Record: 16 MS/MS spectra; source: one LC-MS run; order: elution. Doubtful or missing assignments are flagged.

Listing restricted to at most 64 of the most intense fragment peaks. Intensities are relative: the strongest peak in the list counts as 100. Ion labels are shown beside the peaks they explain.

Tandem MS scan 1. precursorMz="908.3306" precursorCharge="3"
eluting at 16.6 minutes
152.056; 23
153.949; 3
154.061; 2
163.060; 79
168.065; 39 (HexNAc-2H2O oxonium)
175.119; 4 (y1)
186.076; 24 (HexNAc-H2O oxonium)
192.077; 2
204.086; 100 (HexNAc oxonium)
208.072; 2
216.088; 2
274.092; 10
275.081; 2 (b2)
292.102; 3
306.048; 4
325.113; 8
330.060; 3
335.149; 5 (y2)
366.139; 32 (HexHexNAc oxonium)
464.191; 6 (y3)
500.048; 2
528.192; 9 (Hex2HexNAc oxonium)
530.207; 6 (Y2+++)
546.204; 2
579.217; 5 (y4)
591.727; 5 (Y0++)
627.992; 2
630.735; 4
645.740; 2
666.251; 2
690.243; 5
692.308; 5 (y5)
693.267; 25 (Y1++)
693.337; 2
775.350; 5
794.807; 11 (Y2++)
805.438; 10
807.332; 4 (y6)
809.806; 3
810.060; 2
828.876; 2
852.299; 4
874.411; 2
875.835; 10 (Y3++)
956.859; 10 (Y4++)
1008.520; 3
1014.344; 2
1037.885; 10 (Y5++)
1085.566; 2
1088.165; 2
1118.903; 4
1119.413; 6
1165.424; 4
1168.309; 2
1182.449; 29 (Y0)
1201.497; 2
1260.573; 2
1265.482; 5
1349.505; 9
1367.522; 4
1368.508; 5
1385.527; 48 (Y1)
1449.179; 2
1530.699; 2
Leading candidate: NC[Carbamidomethyl]TDIDEC[Carbamidomethyl]R with an N-glycan of about 1541 Da, composition not settled
Estimated confidence: highly likely, 90%

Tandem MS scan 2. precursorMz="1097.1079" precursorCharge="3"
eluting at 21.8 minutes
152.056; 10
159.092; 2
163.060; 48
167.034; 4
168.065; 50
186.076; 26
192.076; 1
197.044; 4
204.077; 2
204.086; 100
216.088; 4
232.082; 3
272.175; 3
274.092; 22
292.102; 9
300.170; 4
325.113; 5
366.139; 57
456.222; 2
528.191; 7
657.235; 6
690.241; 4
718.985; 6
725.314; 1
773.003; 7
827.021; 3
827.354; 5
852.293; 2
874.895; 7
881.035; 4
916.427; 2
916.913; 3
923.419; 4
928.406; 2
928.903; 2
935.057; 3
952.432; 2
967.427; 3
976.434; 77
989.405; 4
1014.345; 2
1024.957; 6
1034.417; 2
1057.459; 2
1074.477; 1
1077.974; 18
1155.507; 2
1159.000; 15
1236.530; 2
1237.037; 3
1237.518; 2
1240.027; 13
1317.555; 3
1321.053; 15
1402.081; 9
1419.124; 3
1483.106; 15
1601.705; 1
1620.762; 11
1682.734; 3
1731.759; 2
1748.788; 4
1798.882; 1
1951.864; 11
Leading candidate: no peptide assigned

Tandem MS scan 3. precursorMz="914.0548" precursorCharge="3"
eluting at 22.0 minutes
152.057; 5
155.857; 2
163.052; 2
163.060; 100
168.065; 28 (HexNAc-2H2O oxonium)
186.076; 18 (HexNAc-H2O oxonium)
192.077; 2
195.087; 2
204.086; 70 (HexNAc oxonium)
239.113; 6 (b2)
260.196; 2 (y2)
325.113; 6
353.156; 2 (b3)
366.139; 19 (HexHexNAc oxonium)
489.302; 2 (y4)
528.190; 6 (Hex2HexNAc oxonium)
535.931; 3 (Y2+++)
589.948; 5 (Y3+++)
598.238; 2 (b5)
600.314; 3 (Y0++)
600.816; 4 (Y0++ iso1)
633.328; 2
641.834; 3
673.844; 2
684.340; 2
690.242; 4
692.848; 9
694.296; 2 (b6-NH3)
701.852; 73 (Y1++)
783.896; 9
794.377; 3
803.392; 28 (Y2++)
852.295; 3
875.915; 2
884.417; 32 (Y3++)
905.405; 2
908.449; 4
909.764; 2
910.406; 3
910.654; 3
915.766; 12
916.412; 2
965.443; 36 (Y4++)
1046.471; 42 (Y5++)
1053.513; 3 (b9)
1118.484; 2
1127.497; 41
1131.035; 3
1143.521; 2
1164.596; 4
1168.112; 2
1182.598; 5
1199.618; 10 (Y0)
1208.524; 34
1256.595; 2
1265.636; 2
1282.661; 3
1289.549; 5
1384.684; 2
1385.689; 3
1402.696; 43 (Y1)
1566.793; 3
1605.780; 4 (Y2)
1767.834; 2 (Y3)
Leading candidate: HTNMNLTQLK with an N-glycan of about 1541 Da, composition not settled
Estimated confidence: highly likely, 90%

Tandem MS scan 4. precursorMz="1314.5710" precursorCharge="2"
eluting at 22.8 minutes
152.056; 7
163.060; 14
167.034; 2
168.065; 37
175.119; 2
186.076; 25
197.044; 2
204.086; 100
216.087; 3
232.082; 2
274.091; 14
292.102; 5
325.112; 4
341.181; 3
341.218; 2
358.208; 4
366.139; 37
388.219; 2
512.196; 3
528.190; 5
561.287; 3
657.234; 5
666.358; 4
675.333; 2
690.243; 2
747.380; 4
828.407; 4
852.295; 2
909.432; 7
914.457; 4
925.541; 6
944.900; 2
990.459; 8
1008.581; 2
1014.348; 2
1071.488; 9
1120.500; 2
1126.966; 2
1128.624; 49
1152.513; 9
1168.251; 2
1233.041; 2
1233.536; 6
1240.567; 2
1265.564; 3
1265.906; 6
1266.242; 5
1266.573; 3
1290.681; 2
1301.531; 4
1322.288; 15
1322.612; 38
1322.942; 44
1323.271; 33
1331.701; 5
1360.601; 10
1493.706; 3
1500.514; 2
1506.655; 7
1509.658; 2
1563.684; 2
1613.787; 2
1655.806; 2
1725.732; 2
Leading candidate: unassigned

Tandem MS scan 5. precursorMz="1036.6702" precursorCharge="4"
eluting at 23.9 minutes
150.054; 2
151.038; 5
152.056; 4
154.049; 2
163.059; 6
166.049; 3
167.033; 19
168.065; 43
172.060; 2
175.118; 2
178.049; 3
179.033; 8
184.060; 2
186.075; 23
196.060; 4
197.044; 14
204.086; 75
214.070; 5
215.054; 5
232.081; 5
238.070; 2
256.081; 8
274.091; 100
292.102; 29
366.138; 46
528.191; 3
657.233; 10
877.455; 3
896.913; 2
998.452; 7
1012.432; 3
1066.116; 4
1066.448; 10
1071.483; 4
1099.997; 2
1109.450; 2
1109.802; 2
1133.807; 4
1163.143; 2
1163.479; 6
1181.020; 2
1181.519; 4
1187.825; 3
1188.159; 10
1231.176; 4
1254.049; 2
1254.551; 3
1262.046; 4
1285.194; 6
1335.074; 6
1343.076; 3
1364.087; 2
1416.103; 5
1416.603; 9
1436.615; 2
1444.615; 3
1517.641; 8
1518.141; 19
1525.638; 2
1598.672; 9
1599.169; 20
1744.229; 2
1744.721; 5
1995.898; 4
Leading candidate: no confident match

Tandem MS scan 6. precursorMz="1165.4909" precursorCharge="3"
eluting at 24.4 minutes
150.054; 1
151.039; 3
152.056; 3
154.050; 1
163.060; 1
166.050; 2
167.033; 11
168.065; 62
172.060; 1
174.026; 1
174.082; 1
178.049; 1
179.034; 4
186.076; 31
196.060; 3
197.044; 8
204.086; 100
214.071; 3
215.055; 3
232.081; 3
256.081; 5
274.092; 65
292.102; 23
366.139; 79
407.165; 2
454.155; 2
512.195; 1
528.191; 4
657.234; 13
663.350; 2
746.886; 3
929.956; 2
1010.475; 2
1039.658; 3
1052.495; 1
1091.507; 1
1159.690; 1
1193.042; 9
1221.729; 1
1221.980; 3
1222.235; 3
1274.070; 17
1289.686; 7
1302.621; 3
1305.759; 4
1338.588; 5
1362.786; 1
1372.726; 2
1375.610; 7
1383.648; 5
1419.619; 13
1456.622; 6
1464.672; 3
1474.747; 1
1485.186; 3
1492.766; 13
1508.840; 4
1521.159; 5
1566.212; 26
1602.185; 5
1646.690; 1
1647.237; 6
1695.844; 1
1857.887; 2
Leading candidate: no peptide assigned

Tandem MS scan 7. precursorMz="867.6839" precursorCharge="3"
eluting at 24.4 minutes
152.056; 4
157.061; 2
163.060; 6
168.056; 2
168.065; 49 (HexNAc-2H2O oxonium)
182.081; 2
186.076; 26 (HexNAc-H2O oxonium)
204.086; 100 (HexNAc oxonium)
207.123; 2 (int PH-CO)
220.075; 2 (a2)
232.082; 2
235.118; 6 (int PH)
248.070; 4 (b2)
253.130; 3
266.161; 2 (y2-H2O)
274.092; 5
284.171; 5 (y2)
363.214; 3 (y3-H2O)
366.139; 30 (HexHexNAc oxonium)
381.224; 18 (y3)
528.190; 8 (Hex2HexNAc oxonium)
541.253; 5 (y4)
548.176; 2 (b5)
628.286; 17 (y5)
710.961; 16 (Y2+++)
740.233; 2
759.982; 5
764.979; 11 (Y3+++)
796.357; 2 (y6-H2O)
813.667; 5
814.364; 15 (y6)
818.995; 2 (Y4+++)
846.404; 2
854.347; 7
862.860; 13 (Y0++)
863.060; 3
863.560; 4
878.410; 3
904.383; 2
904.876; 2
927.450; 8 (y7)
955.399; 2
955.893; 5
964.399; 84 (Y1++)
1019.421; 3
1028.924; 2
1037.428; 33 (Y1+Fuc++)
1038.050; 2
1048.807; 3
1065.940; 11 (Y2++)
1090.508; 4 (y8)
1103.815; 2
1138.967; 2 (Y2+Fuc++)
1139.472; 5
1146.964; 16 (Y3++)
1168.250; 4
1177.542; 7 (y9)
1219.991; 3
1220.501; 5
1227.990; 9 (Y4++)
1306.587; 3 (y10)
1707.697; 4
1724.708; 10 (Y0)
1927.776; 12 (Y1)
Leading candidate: C[Carbamidomethyl]SGN[Glycan:HexNAc2Hex2Fuc1]ESYLWSC[Carbamidomethyl]PHK
Estimated confidence: highly likely, 90%
Mass error: -0.3 ppm
Matched intensity: 85%

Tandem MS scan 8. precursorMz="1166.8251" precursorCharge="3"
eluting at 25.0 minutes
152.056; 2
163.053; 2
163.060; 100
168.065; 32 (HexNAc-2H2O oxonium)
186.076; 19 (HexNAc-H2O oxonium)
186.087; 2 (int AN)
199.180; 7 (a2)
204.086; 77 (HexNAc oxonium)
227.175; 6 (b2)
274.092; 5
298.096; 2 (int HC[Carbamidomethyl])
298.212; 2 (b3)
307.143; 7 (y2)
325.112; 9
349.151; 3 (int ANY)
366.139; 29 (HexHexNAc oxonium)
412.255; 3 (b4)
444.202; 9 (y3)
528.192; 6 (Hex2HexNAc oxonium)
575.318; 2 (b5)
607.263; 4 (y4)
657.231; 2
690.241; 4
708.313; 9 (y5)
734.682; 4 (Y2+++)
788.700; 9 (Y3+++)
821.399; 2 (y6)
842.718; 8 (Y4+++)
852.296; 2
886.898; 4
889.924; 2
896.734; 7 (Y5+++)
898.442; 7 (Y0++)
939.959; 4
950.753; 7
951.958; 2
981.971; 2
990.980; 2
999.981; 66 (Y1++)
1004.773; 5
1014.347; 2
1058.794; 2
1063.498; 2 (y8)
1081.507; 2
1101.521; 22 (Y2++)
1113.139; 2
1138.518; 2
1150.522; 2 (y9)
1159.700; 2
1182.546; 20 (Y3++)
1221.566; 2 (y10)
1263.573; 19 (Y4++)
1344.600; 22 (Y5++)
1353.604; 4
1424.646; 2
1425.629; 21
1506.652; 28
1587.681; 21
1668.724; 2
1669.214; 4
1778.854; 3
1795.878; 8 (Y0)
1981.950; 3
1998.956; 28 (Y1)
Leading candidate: LLANYASQNITYHC[Carbamidomethyl]K plus an N-glycan near 1703 Da; its composition is open
Estimated confidence: highly likely, 90%

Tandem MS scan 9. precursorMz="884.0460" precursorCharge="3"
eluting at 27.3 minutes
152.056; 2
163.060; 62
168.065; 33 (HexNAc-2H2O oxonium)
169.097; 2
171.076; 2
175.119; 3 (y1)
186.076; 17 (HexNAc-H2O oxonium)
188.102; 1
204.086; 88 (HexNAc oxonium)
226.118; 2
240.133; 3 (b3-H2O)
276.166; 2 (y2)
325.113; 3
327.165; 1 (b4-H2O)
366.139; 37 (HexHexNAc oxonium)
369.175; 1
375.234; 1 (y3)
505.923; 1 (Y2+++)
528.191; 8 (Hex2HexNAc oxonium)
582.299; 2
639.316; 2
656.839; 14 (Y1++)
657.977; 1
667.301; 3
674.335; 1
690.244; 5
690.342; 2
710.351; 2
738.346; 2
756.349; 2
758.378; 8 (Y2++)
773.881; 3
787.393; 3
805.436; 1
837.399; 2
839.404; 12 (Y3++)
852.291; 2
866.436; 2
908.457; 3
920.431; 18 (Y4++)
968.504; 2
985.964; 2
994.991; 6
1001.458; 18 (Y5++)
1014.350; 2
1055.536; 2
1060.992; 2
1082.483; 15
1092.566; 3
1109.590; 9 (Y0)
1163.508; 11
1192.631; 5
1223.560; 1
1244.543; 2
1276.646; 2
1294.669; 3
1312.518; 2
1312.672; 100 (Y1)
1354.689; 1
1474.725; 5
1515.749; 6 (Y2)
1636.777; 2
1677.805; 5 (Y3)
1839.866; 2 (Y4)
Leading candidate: GSLSYLNVTR with an N-glycan of about 1541 Da, composition not settled
Estimated confidence: highly likely, 90%

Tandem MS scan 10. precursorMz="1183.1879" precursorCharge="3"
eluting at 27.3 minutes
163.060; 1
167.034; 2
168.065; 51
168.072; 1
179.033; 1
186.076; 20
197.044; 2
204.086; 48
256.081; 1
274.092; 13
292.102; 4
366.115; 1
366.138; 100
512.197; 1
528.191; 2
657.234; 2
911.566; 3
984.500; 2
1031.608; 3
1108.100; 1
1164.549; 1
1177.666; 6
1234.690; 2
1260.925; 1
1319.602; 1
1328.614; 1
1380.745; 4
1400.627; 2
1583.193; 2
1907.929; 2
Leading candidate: no confident match

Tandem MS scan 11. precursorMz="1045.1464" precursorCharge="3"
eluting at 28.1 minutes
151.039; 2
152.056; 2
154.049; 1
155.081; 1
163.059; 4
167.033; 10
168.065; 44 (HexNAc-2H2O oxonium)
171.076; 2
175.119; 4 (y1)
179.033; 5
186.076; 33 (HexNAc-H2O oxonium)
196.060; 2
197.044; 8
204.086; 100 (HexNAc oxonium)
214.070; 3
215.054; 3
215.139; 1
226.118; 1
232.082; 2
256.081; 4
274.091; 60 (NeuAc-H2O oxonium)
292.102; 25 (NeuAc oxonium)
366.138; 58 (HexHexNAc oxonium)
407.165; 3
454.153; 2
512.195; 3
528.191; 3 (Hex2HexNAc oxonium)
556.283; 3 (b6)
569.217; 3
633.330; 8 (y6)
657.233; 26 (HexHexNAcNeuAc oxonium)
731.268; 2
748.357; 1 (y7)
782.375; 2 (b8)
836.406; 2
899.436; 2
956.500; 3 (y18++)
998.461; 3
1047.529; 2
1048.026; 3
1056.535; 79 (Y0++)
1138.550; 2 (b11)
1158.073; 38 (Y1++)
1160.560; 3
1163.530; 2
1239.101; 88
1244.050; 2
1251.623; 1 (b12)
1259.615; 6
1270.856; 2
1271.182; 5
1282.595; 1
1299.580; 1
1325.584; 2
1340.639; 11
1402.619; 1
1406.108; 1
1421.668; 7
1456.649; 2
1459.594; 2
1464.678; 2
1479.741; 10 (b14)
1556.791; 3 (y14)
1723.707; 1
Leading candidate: AEAGARPEENLILDAQATSR + O-linked sugar of composition HexNAc2Hex2NeuAc1 (+1021.360 Da) (site open)
Estimated confidence: highly likely, 90%

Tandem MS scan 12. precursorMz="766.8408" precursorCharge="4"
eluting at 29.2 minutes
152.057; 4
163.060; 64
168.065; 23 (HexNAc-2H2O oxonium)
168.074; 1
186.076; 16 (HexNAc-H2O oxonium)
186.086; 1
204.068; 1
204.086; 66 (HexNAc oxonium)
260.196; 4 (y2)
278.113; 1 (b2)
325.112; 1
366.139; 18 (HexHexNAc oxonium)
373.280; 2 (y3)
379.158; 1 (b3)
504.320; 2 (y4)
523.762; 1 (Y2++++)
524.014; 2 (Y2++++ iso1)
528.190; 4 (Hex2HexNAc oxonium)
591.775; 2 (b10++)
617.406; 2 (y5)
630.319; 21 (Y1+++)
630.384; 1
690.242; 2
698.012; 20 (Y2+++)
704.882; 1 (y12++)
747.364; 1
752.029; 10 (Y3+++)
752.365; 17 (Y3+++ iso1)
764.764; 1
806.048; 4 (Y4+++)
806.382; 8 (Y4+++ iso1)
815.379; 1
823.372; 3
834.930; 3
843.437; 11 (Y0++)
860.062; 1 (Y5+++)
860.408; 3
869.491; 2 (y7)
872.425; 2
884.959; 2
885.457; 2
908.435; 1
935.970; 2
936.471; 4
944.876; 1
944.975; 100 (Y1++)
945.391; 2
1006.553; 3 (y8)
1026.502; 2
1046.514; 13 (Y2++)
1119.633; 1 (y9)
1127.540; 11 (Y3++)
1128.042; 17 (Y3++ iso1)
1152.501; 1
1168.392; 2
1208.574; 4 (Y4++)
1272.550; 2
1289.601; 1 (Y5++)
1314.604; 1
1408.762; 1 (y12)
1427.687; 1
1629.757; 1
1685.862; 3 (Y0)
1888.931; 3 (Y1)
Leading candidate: YN[Glycan:HexNAc2Hex6]TSTLHHDIMLLK
Estimated confidence: highly likely, 90%
Mass error: -0.7 ppm
Matched intensity: 77%

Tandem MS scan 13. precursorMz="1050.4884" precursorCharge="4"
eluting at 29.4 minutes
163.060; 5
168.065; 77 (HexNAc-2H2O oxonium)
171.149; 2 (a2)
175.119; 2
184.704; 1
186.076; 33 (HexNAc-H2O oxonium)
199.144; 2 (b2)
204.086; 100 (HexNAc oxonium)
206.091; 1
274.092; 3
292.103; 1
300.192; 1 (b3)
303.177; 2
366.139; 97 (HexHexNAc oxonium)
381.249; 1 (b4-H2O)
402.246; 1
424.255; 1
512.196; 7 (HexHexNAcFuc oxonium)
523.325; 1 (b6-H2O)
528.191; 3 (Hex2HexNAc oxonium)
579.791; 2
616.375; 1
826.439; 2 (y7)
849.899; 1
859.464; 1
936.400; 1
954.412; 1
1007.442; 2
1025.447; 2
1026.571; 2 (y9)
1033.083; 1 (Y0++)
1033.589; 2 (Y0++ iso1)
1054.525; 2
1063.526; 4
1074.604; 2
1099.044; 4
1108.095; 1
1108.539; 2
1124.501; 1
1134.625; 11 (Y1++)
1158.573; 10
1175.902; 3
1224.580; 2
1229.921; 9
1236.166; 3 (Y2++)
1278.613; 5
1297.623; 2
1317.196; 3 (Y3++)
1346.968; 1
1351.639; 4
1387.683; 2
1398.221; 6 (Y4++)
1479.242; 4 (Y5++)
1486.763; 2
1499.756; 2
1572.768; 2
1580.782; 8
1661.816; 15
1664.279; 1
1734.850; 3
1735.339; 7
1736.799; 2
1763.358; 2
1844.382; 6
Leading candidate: VVTVAALGTNISIHKDEIGK plus an N-glycan near 2134 Da; its composition is open
Estimated confidence: highly likely, 90%

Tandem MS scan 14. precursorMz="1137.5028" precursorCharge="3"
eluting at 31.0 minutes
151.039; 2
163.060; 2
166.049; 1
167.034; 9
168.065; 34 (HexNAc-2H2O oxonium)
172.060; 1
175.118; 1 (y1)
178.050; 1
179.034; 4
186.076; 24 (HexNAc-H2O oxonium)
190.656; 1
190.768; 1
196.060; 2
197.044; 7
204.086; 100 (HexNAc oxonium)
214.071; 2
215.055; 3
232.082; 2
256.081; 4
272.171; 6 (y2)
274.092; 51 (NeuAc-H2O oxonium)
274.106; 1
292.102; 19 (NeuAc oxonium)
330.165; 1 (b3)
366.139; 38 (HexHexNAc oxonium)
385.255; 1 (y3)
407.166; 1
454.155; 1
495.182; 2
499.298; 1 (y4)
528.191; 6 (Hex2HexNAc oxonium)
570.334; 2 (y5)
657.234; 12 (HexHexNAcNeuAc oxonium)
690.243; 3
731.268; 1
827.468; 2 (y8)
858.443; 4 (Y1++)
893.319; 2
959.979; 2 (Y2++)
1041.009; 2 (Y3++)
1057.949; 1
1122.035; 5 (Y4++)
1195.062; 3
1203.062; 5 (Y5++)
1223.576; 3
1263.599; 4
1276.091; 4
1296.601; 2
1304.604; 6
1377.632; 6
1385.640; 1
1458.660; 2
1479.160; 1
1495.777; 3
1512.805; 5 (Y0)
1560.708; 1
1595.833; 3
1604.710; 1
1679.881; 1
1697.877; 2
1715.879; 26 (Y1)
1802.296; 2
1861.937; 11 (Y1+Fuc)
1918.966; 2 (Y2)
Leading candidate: ITDIEN[Glycan:HexNAc4Hex4Fuc1NeuAc1]GSLANIPR
Estimated confidence: highly likely, 90%
Mass error: +3.0 ppm
Matched intensity: 78%

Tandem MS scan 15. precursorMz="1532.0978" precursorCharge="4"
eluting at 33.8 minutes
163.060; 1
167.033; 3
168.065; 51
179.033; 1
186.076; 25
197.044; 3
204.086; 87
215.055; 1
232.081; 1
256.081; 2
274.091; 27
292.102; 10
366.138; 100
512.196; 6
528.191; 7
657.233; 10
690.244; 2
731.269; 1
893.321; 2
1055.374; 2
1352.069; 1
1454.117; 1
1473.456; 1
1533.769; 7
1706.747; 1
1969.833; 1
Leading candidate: unassigned

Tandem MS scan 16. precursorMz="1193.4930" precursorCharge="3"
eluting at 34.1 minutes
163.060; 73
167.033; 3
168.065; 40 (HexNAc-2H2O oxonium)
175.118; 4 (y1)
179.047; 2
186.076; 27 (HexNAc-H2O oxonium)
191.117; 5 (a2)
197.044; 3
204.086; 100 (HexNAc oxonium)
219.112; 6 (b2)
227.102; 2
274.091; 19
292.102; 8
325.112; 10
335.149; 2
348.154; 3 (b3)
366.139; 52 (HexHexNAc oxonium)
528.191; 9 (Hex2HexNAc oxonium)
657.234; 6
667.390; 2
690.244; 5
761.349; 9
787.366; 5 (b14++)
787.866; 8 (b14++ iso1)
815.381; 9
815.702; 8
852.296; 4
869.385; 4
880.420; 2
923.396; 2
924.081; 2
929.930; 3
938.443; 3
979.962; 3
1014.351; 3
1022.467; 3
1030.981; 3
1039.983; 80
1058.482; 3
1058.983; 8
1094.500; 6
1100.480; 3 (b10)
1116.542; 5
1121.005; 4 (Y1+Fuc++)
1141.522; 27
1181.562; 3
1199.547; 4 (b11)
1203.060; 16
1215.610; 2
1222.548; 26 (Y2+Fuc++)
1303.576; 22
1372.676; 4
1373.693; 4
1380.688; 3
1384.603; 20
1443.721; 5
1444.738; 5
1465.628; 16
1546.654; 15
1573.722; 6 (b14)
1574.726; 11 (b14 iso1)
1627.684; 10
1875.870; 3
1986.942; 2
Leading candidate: FAEAAC[Carbamidomethyl]DVVHVM[Oxidation]LNGSR plus an N-glycan near 1687 Da; its composition is open
Estimated confidence: highly likely, 90%

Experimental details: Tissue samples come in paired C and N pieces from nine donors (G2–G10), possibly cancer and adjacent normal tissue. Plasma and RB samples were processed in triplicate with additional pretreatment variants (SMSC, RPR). Digestion protease: trypsin. The peptide ions were fragmented by HCD.